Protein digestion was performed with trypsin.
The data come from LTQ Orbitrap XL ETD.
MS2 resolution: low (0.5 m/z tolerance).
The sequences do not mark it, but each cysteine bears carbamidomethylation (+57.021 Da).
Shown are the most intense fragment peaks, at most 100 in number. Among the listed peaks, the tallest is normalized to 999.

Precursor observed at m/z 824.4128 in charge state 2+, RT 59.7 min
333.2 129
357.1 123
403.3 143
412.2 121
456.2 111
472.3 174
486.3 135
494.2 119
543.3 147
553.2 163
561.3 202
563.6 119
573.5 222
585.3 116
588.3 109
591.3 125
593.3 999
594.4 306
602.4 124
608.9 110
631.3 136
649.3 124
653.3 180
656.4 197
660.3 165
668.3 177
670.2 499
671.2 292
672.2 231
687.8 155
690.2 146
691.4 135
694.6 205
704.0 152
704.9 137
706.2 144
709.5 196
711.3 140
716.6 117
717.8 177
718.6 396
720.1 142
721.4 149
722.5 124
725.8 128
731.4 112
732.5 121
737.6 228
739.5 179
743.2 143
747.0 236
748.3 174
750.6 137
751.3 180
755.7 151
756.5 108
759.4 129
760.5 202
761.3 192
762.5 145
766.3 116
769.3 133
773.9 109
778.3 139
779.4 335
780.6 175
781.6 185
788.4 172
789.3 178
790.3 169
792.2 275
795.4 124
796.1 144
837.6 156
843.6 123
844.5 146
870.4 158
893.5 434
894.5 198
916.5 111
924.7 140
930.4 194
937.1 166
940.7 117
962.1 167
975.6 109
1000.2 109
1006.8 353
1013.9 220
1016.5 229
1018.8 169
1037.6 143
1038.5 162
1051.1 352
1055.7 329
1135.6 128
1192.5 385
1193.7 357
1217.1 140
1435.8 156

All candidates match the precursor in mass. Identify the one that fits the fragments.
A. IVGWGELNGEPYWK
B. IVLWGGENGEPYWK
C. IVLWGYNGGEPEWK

IVGWGELNGEPYWK, candidate A.

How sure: firm, 99%
Fragment ions: 333.2 y2, 456.2 b4, 593.3 y4, 594.4 y4+i, 718.6 y12²⁺, 779.4 y6, 893.5 y7, 894.5 y7+i, 1006.8 y8, 1037.6 b10-H2O, 1038.5 b10-NH3, 1055.7 b10, 1135.6 y9, 1192.5 y10, 1193.7 y10+i, 1435.8 y12